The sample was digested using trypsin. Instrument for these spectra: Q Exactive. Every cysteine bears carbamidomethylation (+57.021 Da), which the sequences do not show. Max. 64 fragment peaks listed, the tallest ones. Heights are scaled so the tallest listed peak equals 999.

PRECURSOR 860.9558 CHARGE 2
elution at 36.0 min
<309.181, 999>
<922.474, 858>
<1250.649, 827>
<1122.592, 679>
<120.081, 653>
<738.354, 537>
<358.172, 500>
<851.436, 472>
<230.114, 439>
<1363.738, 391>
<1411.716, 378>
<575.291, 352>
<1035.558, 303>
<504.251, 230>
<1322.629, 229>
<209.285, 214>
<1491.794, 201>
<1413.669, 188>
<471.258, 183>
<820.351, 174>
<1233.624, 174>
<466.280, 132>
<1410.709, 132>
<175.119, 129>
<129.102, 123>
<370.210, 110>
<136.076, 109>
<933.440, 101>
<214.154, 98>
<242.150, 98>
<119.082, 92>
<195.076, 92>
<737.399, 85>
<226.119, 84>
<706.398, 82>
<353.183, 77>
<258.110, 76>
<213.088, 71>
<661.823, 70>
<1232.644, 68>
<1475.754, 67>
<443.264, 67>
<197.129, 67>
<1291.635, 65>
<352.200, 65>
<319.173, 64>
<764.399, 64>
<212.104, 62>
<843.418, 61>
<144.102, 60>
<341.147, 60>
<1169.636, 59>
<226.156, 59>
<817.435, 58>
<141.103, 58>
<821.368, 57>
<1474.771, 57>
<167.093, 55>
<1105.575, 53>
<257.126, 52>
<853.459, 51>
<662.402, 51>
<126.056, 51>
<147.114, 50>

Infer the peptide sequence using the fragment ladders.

For precursor m/z 860.9558 and charge 2+: neutral mass 1719.897 Da.

Beginning at water plus a proton (19.018), read the y ions from the C-terminus:
y1 175.119: +156.101 = R
y3 319.173: +144.054 = possibly G + S (order not shown)
y5 504.251: +185.078 = possibly A + N, or G + Q (order not shown)
y6 575.291: +71.040 = A
y7 738.354: +163.063 = Y
y8 851.436: +113.082 = L/I
y9 922.474: +71.038 = A
y10 1035.558: +113.084 = L/I
y11 1122.592: +87.034 = S
y12 1250.649: +128.057 = Q
y13 1363.738: +113.089 = L/I
y14 1491.794: +128.056 = Q
From: last y ion; to: whole peptide (MH+); difference: 229.11 = possibly Q + T (order not shown)

b series (read from the N-terminus; start 1.007, a proton):
b2 230.114: +229.107 = possibly Q + T (order not shown)
b3 358.172: +128.058 = Q
b4 471.258: +113.086 = L/I

Reading, N- to C-terminus: {229.107}QLQSLALYA{185.078}{144.054}R (unresolved stretches are given as masses). Leu and Ile weigh the same, so both are written L.

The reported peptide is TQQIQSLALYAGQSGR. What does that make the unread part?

Gap 229.107 -> TQ (229.106)
Gap 185.078 -> GQ (185.080)
Gap 144.054 -> SG (144.053)
Peptide mass: 1719.890 Da (calculated).

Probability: 99%
Peak annotations:
ion	m/z
imm. Y	136.076
y1	175.119
b2-H2O	212.104
b2-NH3	213.088
QI-CO internal	214.154
b2	230.114
QI internal	242.150
QQ internal	257.126
y3	319.173
b3-NH3	341.147
b3	358.172
QQI internal	370.210
a4	443.264
b4	471.258
y5	504.251
y6	575.291
y14-H2O++	737.399
y7	738.354
y8	851.436
y9	922.474
y10	1035.558
y11	1122.592
y12-H2O	1232.644
y12-NH3	1233.624
y12	1250.649
y13	1363.738
y14-NH3	1474.771
y14	1491.794